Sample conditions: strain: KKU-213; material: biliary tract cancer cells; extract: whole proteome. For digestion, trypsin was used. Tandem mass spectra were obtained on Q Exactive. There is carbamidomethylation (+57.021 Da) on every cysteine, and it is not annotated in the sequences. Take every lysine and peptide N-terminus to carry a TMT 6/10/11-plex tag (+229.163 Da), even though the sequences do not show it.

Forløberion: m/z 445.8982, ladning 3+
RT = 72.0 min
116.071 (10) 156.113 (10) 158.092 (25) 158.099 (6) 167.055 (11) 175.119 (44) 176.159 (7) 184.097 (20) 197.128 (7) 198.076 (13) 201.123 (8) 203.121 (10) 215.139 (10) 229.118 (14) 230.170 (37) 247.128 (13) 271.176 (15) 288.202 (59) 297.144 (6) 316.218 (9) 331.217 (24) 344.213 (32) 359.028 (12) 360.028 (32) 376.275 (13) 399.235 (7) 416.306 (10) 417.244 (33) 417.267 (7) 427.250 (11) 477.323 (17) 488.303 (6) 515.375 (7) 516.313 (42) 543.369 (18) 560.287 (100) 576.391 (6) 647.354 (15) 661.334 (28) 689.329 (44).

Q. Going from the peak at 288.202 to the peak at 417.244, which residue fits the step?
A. The peaks are 129.042 apart, matching glutamate (E) with residue mass 129.043.

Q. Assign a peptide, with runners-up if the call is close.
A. NTDEMVELR
Est. probability: 99%

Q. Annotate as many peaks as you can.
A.
mz,ion
158.092,y(1)-NH3
175.119,y(1)
201.123,VE-CO internal
229.118,VE internal
230.170,intact tag
271.176,y(2)-NH3
288.202,y(2)
316.218,a(1)
344.213,b(1)
399.235,y(3)-H2O
417.244,y(3)
417.267,a(2)
427.250,b(2)-H2O
516.313,y(4)
560.287,b(3)
647.354,y(5)
661.334,a(4)
689.329,b(4)

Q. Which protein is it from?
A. Heterogeneous nuclear ribonucleoprotein K (HNRNPK, P61978), residues 38 to 46.